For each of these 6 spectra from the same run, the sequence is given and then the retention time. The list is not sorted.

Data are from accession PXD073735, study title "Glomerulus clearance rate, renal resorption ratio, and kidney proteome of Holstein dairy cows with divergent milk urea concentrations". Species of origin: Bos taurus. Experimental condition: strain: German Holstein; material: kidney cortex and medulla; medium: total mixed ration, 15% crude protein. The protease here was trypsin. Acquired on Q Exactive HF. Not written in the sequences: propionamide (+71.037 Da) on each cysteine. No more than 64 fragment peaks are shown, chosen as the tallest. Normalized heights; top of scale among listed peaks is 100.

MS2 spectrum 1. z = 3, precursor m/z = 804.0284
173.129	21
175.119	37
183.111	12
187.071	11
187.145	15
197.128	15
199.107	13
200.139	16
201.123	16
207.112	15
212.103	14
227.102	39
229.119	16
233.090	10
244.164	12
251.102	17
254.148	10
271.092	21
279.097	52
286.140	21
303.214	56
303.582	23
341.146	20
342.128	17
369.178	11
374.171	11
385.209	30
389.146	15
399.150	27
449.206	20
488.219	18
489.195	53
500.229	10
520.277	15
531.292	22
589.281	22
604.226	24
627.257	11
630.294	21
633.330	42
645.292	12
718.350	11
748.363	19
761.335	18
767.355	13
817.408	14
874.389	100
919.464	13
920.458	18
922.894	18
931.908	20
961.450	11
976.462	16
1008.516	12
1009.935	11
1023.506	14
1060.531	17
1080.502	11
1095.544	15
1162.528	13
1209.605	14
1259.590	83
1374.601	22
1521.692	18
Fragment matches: {"y1": 175.119, "int AD": 187.071, "int PE-28": 199.107, "int DL-28": 201.123, "int PE": 227.102, "int DL": 229.119, "a2": 251.102, "b2": 279.097, "int DLG": 286.140, "y2": 303.214, "int DPE": 342.128, "int GVDP": 369.178, "b3-18": 374.171, "int DLGV": 385.209, "int DPAD": 399.150, "b4": 449.206, "int DPEF": 489.195, "int PADDLD": 627.257, "y12^2": 630.294, "y6": 633.330, "b6-18": 645.292, "y7": 748.363, "y14^2": 761.335, "y16^2": 874.389, "y17-18^2": 922.894, "y17^2": 931.908, "y9": 976.462, "y19^2": 1009.935, "y11": 1162.528, "y12": 1259.590, "y13": 1374.601, "y14": 1521.692}
Best match: YDLGVDPEFDPADDLDGGTDKR
Confidence: secure, 99%
Elution time: 66.6 minutes

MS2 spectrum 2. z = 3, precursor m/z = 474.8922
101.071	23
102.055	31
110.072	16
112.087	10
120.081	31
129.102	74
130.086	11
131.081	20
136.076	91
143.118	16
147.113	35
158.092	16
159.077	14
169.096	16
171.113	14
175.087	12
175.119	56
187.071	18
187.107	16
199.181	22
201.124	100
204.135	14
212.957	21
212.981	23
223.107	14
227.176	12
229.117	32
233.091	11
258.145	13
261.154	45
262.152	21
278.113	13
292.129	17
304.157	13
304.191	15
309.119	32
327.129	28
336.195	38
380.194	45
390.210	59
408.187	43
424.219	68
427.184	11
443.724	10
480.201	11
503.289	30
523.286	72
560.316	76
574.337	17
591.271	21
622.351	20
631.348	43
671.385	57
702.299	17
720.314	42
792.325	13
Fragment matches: {"imm(Q)": 101.071, "imm(E)": 102.055, "imm(R-17)": 112.087, "imm(Y)": 136.076, "y1-17": 158.092, "y1": 175.119, "y2": 262.152, "b2": 292.129, "y3": 390.210, "y4": 503.289, "y5": 560.316, "y6": 631.348, "b7": 792.325}
Best match: YQEQGGEAGLQSR
Confidence: secure, 99%
Elution time: 18.4 minutes

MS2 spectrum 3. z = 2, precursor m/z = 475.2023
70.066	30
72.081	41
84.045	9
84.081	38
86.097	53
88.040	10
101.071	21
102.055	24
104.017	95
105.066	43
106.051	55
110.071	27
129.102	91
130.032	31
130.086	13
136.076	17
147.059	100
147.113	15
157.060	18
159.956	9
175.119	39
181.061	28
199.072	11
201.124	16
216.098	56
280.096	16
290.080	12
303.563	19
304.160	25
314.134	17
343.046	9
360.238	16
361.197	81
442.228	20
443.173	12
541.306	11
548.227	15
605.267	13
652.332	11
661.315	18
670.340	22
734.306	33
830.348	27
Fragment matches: {"imm(E-18)": 84.045, "imm(D)": 88.040, "imm(Q)": 101.071, "imm(E)": 102.055, "y1": 175.119, "b2-17": 199.072, "b2": 216.098, "y2": 361.197, "y4": 605.267, "y5": 734.306}
Best match: SQEEDWR
Confidence: probable, 95%
Elution time: 18.2 minutes

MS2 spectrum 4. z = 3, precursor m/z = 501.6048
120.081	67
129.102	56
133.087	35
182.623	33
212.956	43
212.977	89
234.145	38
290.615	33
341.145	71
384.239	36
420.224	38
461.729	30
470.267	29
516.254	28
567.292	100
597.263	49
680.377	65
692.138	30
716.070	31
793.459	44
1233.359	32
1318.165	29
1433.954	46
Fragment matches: {"imm(F)": 120.081, "y1-18": 129.102, "y2": 234.145, "int PNE": 341.145, "y3": 420.224, "y4": 567.292, "b5": 597.263, "y5": 680.377, "y6": 793.459}
Best match: QQPNEILIFWSK
Confidence: secure, 99%
Elution time: 72.9 minutes

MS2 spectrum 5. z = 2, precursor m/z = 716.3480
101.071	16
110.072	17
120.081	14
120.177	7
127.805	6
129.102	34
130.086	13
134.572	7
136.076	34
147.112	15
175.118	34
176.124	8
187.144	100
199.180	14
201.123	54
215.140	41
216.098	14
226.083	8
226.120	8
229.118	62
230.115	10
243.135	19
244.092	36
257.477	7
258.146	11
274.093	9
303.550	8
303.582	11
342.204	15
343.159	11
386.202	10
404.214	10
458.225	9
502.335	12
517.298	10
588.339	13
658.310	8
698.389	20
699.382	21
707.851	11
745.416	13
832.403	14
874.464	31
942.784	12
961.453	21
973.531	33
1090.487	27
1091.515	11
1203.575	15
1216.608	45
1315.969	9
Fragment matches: {"imm(Q)": 101.071, "y1-18": 129.102, "y1-17": 130.086, "y1": 147.112, "a2": 201.123, "b2": 229.118, "y2-17": 258.146, "b3": 342.204, "y3-18": 386.202, "y3": 404.214, "y4": 517.298, "y5": 588.339, "y7": 832.403, "y8": 961.453, "y9": 1090.487, "y10": 1203.575}
Best match: DLLEEDEALEQK
Confidence: secure, 99%
Elution time: 52.5 minutes

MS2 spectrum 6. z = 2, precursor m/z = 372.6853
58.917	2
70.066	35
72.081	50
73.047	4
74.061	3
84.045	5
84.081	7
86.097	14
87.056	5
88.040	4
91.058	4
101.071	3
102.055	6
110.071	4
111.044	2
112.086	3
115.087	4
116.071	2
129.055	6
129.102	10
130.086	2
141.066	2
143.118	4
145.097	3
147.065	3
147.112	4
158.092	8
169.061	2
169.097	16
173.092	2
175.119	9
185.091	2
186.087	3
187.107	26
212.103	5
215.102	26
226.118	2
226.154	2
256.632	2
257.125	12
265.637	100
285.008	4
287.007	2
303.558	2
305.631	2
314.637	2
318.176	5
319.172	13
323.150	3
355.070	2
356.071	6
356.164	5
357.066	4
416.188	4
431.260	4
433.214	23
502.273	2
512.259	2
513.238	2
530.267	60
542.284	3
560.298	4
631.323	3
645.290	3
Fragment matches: {"imm(P)": 70.066, "imm(V)": 72.081, "imm(N)": 87.056, "imm(D)": 88.040, "imm(R-17)": 112.086, "y1-17": 158.092, "y1": 175.119, "a2": 187.107, "int PN": 212.103, "b2": 215.102, "y5-18^2": 256.632, "y5-17^2": 257.125, "y5^2": 265.637, "y6-17^2": 314.637, "y3": 319.172, "y6^2": 323.150, "y4-17": 416.188, "y4": 433.214, "y5-18": 512.259, "y5-17": 513.238, "y5": 530.267, "y6": 645.290}
Best match: VDPNGSR
Confidence: secure, 99%
Elution time: 7.8 minutes